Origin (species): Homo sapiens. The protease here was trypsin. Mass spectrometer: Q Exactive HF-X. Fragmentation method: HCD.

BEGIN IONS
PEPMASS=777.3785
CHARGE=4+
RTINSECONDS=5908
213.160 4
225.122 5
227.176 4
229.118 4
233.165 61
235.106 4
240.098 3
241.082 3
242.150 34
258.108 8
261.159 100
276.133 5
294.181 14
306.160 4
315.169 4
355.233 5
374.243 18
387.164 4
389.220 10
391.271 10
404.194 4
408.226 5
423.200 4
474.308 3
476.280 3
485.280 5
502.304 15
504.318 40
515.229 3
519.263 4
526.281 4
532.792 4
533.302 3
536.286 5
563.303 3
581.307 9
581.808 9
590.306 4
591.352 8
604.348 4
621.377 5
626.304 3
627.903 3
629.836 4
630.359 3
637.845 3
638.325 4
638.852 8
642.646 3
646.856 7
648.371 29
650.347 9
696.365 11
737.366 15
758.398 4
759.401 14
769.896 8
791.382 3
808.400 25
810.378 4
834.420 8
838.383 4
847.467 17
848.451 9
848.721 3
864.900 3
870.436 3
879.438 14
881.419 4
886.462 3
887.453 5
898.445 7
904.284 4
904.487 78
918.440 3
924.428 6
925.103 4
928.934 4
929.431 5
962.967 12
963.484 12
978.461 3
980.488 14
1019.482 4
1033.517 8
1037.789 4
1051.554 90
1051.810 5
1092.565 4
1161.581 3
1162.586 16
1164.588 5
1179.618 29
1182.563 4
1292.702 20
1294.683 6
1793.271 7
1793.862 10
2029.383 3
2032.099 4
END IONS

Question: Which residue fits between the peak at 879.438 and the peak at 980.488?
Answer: The residue matching the gap of 101.050 is threonine (T), residue mass 101.048.

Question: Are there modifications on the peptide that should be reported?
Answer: None to report.

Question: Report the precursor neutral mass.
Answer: 3105.485 Da, calculated as (m/z − 1.00728) × 4.

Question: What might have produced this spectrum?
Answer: {"DIKEKLCYVALDFEQEMATAASSSSLEK": 0.99}

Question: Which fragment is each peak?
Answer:
| m/z | ion |
|---|---|
| 229.118 | b2+ |
| 563.303 | y5+ |
| 638.852 | b11++ |
| 696.365 | b12++ |
| 737.366 | y7+ |
| 769.896 | b13++ |
| 791.382 | y8-NH3+ |
| 808.400 | y8+ |
| 834.420 | b14++ |
| 879.438 | y9+ |
| 898.445 | b15++ |
| 962.967 | b16++ |
| 980.488 | y10+ |
| 1019.482 | b17-H2O++ |
| 1033.517 | y11-H2O+ |
| 1092.565 | b9+ |
| 1182.563 | y12+ |